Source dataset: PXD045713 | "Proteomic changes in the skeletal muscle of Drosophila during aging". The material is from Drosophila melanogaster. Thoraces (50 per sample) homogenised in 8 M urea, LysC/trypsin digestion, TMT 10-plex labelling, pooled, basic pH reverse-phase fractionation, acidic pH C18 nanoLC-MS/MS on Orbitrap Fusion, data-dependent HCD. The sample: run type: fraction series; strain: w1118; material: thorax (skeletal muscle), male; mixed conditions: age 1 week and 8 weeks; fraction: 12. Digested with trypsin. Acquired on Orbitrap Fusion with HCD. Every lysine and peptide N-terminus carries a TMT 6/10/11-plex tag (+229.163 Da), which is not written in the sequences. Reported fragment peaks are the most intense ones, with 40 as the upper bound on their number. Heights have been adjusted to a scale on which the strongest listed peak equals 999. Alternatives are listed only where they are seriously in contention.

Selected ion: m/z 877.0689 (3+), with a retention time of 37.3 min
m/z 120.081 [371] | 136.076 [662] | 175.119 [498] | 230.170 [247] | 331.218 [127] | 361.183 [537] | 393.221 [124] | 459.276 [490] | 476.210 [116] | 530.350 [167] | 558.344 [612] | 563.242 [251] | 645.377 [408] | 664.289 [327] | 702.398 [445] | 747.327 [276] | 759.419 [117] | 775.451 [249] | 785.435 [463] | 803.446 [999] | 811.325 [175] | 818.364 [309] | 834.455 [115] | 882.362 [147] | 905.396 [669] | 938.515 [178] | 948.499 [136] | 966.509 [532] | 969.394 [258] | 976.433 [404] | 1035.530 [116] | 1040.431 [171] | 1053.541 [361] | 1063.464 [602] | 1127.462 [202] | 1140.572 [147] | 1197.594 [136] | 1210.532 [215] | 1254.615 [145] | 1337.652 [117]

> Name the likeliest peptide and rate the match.
TQVSGTYSSGGTFSASAM(+15.99)TSDADR
Confidence: 99%
Could also be: none found

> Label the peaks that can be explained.
120.081 [imm(F)]; 136.076 [imm(Y)]; 175.119 [y1]; 230.170 [cleaved tag]; 331.218 [b1]; 361.183 [y3]; 459.276 [b2]; 476.210 [y4]; 530.350 [a3]; 558.344 [b3]; 563.242 [y5]; 645.377 [b4]; 664.289 [y6]; 702.398 [b5]; 747.327 [y7-64]; 775.451 [a6]; 785.435 [b6-18]; 803.446 [b6]; 811.325 [y7]; 818.364 [y8-64]; 882.362 [y8]; 905.396 [y9-64]; 938.515 [a7]; 948.499 [b7-18]; 966.509 [b7]; 969.394 [y9]; 976.433 [y10-64]; 1035.530 [b8-18]; 1040.431 [y10]; 1053.541 [b8]; 1063.464 [y11-64]; 1127.462 [y11]; 1140.572 [b9]; 1197.594 [b10]; 1210.532 [y12-64]; 1254.615 [b11]; 1337.652 [b12-18]

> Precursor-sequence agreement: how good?
Referenced to the computed m/z of 877.0677, the error is +1.4 ppm.

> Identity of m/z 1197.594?
At m/z 1197.594 the ion is b10, which denotes the first 10 residues (TQVSGTYSSG), charge 1+.

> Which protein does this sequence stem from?
Pericardine (prc, Q9U617), residues 1289 to 1312.